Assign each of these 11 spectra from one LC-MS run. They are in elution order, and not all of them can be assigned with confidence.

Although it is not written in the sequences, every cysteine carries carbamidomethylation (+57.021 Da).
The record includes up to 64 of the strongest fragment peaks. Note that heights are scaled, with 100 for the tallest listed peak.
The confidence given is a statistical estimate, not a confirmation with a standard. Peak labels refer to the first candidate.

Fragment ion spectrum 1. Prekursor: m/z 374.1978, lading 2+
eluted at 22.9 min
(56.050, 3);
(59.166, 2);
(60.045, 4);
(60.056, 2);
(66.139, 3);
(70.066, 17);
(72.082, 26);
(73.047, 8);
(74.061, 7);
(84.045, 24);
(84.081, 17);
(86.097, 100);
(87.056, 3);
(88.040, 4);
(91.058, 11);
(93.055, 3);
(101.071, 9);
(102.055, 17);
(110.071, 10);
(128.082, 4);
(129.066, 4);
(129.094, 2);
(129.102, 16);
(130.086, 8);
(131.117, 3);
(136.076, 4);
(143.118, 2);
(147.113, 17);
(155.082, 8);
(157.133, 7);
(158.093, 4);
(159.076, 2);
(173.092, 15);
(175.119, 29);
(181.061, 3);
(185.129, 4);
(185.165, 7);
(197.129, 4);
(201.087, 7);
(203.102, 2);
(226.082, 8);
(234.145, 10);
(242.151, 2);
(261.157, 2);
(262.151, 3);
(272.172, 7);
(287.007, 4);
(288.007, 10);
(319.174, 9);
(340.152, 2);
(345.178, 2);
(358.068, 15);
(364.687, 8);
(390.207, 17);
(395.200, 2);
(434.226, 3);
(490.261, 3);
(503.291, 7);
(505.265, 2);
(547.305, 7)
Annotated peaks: y1 +K (147.113) | y2 +S (234.145) | y4 +AE (434.226) | y5 +L (547.305) | b2 +AE (201.087) | y1-H2O (129.102) | y1-NH3 (130.086) | y3-H2O (345.178) | a2 (173.092) | immonium S (60.045) | immonium E-H2O (84.045) | immonium K-NH3 (84.081) | immonium L/I (86.097) | immonium E (102.055)
Proposed peptide: AELAESK
Conf.: very weak

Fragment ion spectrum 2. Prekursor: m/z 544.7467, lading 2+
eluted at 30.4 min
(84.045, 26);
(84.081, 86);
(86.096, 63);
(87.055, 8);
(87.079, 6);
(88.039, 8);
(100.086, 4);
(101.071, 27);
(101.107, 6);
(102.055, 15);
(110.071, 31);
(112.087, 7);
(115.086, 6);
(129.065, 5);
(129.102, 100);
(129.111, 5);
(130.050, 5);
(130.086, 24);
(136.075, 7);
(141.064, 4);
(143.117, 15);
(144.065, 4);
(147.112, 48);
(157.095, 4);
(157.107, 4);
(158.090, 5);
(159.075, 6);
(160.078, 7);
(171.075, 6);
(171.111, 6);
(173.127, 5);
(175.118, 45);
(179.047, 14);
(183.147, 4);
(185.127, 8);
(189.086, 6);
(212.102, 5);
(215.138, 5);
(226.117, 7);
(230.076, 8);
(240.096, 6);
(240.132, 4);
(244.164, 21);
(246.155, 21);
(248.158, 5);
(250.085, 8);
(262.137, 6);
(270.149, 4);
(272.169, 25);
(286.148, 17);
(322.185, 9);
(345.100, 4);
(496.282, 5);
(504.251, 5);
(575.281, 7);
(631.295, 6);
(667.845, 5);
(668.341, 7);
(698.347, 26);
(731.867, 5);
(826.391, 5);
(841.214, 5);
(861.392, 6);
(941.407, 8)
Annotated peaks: -
Proposed peptide: no confident match

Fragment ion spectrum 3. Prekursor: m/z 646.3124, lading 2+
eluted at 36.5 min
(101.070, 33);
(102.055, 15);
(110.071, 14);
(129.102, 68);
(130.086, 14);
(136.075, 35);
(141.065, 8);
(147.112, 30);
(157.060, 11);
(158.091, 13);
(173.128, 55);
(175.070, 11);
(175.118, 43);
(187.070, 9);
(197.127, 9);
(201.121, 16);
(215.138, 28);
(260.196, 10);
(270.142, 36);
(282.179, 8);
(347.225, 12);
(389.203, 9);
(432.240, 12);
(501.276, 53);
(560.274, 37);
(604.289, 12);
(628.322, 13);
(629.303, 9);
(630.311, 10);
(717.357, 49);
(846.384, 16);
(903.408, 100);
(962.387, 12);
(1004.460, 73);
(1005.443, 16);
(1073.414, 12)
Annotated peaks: -
Proposed peptide: unknown

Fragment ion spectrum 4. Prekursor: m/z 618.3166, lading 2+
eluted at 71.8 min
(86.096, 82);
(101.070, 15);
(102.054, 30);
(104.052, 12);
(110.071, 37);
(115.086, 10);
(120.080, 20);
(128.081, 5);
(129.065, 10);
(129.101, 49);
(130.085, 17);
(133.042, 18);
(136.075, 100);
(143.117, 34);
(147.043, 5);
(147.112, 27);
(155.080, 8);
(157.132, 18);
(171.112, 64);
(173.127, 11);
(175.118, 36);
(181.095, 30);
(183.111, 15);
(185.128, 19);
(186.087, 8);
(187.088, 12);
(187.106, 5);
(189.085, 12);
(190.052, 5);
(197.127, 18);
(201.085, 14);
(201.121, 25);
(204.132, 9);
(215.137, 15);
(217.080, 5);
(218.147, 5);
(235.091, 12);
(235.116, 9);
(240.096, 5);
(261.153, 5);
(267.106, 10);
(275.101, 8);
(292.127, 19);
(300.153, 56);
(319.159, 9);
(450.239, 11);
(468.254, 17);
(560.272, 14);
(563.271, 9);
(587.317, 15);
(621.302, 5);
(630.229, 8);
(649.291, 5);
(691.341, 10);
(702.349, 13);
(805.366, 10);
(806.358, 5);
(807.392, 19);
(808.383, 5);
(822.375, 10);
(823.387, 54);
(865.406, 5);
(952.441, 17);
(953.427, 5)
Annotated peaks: -
Proposed peptide: unknown

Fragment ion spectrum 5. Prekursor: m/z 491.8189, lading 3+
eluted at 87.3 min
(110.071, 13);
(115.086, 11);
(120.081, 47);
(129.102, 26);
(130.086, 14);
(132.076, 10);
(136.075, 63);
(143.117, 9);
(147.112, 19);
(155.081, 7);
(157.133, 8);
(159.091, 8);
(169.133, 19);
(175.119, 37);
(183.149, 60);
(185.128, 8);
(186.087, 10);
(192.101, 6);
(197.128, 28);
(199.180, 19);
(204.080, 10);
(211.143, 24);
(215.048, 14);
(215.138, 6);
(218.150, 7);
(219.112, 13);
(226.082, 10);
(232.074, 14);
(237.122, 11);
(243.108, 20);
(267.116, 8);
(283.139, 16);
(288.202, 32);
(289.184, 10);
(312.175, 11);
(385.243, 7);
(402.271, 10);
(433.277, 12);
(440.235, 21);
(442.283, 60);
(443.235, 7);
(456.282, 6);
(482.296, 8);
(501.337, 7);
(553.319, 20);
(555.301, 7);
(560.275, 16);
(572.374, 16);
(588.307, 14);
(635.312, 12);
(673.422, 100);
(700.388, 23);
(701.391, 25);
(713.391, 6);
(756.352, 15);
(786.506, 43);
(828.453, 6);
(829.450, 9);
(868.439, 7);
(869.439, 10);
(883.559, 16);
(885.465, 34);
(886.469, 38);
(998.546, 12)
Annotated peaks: -
Proposed peptide: unidentified

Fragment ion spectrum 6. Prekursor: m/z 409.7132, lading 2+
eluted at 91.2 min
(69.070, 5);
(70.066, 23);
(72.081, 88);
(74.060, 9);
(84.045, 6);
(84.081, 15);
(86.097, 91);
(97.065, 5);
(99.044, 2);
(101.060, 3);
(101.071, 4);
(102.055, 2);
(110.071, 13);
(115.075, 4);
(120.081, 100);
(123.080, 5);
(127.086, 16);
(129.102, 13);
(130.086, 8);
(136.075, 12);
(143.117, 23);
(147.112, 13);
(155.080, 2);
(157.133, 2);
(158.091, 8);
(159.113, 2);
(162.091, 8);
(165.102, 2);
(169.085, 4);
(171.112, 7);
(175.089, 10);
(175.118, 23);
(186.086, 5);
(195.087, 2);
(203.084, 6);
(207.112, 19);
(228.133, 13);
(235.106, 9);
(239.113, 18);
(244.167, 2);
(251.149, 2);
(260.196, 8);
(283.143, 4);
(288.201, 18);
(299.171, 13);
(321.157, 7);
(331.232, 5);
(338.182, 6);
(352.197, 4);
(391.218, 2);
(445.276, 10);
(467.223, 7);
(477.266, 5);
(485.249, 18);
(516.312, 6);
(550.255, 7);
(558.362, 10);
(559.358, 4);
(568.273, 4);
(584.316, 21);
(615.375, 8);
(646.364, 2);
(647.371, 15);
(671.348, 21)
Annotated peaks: -
Proposed peptide: no reliable match
A peptide near this m/z would explain some peaks: THIDTVINALK, 3+, precursor 408.90. Ions: y1 (147.112) | b2 (239.113) | y2 (260.196) | y3 (331.232) | b3 (352.197) | y4 (445.276) | b4 (467.223) | y5 (558.362) | b5 (568.273)

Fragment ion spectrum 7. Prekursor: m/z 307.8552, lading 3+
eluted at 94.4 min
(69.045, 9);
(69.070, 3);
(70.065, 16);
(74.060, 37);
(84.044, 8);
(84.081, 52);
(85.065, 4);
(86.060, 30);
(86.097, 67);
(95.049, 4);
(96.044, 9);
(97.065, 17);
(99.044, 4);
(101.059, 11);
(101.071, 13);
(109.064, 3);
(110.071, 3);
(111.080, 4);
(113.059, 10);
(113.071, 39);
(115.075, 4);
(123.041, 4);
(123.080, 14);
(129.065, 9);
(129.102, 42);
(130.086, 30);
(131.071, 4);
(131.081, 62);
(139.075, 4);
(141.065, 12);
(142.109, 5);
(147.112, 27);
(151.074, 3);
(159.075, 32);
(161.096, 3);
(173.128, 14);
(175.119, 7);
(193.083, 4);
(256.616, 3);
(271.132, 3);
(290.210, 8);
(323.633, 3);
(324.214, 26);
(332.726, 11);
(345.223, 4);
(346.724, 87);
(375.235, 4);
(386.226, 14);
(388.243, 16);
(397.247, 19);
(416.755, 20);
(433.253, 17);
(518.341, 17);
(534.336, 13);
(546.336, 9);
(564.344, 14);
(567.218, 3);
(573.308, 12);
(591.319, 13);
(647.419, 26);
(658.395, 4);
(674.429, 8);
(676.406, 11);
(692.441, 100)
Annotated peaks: -
Proposed peptide: not identified

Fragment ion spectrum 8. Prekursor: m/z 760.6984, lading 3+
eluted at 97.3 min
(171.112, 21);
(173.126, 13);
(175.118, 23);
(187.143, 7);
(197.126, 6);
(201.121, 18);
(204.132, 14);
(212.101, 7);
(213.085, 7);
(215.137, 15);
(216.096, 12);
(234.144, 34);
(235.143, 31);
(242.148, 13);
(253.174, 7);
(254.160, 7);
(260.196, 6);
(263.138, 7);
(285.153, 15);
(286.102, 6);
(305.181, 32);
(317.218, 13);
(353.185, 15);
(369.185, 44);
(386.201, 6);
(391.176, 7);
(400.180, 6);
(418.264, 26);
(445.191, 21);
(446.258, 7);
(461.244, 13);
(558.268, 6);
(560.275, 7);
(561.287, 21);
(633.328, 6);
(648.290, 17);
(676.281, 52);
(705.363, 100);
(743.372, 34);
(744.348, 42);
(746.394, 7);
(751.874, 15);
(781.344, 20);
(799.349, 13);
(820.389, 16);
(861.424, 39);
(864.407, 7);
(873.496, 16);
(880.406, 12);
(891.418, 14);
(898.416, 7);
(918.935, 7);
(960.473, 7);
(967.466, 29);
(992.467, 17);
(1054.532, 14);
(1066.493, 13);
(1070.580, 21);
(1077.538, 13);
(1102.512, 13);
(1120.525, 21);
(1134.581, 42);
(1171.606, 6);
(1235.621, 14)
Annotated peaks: y1 +R (175.118) | y5 (461.244) | y7 +PF (705.363) | y7²⁺ (353.185) | y8 +D (820.389) | y9 +A (891.418) | y10 +T (992.467) | y11 +Q (1120.525) | b2 +YV (263.138) | y11-H2O (1102.512) | a2 (235.143) | internal PSNT (400.180)
Proposed peptide: YVPGTSGPSNTVQTADPFTGAGR
Conf.: strong
Cleavages seen: 8 of 22

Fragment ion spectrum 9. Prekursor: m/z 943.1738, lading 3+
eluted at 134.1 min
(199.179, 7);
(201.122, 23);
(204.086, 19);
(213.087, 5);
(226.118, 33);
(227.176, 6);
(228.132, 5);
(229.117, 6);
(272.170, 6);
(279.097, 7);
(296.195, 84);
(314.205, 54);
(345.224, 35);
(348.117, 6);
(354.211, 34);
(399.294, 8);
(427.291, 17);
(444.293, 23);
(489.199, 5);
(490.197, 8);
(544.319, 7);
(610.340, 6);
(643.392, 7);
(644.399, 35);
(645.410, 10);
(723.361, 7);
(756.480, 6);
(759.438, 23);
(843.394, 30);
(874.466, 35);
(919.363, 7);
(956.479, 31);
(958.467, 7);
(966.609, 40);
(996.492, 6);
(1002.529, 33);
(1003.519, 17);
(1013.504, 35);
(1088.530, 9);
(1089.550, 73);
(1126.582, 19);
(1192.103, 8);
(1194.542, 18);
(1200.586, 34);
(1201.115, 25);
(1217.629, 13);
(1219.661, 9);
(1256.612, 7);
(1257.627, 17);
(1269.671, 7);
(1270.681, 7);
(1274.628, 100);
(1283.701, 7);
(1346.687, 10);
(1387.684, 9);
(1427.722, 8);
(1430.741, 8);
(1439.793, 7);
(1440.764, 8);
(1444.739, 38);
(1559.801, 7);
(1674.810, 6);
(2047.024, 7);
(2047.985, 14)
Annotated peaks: -
Proposed peptide: unknown

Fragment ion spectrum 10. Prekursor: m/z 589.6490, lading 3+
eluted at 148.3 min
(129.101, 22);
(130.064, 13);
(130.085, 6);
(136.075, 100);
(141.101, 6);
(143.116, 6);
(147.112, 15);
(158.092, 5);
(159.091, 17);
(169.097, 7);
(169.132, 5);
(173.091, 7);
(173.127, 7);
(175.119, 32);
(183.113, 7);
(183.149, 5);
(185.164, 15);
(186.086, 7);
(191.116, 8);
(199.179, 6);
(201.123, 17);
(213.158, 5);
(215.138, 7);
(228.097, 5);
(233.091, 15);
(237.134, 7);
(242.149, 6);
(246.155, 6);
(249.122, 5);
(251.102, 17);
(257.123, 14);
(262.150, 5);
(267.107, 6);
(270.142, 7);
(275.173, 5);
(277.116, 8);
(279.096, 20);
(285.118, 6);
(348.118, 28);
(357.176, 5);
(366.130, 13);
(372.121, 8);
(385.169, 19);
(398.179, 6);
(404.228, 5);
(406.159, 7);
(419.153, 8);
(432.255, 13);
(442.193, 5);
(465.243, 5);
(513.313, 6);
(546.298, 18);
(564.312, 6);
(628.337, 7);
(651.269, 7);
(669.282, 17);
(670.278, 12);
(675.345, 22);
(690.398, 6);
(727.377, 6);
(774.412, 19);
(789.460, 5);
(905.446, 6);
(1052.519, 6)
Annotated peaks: -
Proposed peptide: no reliable match

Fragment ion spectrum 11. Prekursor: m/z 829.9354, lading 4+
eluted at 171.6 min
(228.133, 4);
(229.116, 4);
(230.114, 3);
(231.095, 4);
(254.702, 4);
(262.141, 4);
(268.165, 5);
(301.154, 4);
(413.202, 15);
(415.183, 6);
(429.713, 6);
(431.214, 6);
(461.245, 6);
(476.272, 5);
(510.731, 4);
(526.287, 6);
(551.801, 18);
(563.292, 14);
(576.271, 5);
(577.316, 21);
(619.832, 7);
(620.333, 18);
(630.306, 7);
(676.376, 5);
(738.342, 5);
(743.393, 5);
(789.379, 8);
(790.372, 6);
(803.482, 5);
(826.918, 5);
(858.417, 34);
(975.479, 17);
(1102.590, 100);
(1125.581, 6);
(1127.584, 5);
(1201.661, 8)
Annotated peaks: -
Proposed peptide: no confident match
A peptide near this m/z would explain some peaks: GHHVAQLDPLGILDADLDSFVPSDLITTIDK, 4+, precursor 829.68. Ions: y2 (262.141) | b4 (431.214) | y4 (476.272) | y5 (577.316) | b7 (743.393) | y7 (803.482) | b8 (858.417) | b11 (1125.581) | y11 (1201.661)

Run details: Material from Mus musculus was analysed. The digest was prepared with trypsin. Peptides were fragmented with HCD and the spectra were recorded on Q Exactive.